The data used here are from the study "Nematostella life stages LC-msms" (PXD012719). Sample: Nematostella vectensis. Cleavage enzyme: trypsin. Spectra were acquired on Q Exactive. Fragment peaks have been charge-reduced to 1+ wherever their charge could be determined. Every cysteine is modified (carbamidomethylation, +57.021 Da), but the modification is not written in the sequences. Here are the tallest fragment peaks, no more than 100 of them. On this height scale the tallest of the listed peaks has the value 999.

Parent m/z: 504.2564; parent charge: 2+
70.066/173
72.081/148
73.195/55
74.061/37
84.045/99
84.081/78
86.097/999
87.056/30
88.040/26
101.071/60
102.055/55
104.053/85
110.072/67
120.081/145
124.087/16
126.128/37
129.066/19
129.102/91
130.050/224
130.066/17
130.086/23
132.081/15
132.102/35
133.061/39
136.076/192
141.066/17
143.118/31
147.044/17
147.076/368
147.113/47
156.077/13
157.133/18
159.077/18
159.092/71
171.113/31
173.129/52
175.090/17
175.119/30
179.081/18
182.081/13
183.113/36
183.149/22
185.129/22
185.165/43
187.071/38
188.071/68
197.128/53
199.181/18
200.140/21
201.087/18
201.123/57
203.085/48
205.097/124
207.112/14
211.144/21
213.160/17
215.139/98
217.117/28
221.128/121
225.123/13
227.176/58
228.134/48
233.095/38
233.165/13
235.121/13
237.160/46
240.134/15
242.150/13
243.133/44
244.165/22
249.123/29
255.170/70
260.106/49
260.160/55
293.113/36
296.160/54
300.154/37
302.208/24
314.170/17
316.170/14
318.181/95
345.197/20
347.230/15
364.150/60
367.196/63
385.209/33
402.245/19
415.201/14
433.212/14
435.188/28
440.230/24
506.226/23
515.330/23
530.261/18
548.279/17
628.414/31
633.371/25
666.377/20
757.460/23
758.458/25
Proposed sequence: EIAAYEALQ
Reliability: 99%
Precursor mass error: +1.1 ppm
Intensity explained: 44%
Organism: Nematostella vectensis
Observed mass: 1006.498 Da
Assigned peaks:
immonium E-H2O 84.045
immonium L/I 86.097
immonium Q 101.071
a1 102.055
y1-H2O 129.066
y1-NH3 130.050
immonium Y 136.076
y1 147.076
a2 215.139
b2-H2O 225.123
y2-H2O 242.150
b2 243.133
y2 260.160
b3-H2O 296.160
b3 314.170
internal AYE 364.150
b4-H2O 367.196
b4 385.209
internal AAYE 435.188
b5-H2O 530.261